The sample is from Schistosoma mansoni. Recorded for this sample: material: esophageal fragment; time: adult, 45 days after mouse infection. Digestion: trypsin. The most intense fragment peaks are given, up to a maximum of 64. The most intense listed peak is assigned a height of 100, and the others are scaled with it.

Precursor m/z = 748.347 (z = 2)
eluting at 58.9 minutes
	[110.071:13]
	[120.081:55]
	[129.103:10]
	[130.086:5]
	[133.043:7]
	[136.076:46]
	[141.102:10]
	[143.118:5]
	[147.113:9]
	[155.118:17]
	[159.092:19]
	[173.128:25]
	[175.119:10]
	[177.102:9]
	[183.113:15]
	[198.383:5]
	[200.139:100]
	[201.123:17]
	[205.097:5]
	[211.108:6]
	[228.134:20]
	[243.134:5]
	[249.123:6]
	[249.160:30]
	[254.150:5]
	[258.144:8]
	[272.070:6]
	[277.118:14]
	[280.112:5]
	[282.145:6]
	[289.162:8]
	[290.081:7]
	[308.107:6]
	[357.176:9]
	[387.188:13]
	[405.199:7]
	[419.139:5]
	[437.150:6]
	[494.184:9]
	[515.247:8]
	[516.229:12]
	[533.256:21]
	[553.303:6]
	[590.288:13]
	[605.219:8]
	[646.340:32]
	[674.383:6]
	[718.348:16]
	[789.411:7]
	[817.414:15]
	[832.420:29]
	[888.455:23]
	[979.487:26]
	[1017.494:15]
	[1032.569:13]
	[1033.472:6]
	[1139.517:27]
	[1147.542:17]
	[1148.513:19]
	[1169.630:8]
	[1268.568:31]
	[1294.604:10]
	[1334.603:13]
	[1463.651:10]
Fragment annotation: a2 200.139 | imm. F 120.081 | y5 646.340 | y9 1268.568 | y6 832.420 | y8 1139.517 | y7 979.487 | y4 533.256 | b2 228.134 | imm. W 159.092 | y3-H2O 387.188 | y4-NH3 516.229 | y1-H2O 129.103 | C[Carbamidomethyl]FW internal 494.184 | b3 357.176 | y1 147.113 | y4-H2O 515.247 | y2-H2O 258.144 | EC[Carbamidomethyl] internal 290.081 | imm. C(cam) 133.043 | y3 405.199 | EC[Carbamidomethyl]F internal 437.150 | b2-NH3 211.108 | EC[Carbamidomethyl]-H2O internal 272.070 | C[Carbamidomethyl]F internal 308.107 | EC[Carbamidomethyl]F-H2O internal 419.139 | C[Carbamidomethyl]F-CO internal 280.112 | y1-NH3 130.086 | IE internal 243.134
Call: NIEC[Carbamidomethyl]FWLQEEK (prob. 99%)
Formula: C67H98N16O21S
Theoretical neutral mass: 1494.6813 Da
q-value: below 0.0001
Organism: Schistosoma mansoni
Precursor neutral mass: 1494.679 Da